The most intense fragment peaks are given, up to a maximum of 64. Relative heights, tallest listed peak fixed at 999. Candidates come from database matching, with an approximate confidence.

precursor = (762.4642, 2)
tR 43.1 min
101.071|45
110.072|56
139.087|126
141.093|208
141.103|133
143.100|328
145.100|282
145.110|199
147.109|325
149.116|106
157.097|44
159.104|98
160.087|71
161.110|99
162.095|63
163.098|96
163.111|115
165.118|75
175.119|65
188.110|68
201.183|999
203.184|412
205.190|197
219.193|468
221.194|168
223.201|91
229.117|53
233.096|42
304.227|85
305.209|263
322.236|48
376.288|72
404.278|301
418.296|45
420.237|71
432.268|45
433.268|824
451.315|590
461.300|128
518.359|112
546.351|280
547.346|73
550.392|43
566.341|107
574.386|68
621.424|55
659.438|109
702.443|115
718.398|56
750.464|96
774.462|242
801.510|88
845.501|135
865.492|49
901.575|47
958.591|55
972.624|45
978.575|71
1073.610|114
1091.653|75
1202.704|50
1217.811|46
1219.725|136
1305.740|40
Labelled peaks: y1 +K[iTRAQ8plex] at 451.315 | y2 +D at 566.341 | y4 +AL at 750.464 | y6 +VE at 978.575 | y7 +L at 1091.653 | b1 +[iTRAQ8plex]-Q at 433.268 | b2 +L at 546.351 | b4 +VE at 774.462 | b5 +A at 845.501 | b6 +L at 958.591 | b7 +D at 1073.610 | a2 at 518.359 | immonium Q at 101.071 | intact tag at 305.209
Likeliest peptide: [iTRAQ8plex]-QLVEALDK[iTRAQ8plex] (98%)
Modifications: an iTRAQ 8-plex tag on the N-terminus and an iTRAQ 8-plex tag on K8
Monoisotopic mass: 1522.9180 Da
Intensity explained: 31%
Bonds covered: 6 of 7
Protein match: Fibroblast growth factor receptor 4 (FGFR4, P22455)
Species: Homo sapiens
Order taken from the database: V3-E4
Probable second peptide in the scan: [iTRAQ8plex]-VGLQVVAVK[iTRAQ8plex], charge 2, m/z 761.00; its peaks: b2 at 461.300 | b3 at 574.386 | y3 at 621.424 | b4 at 702.443 | b5 at 801.510

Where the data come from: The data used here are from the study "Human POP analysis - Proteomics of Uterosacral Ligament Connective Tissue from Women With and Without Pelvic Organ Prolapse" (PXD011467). Species: Homo sapiens. Sample conditions: material: uterosacral ligament connective tissue. The enzyme used for digestion was trypsin. Spectra from Q Exactive.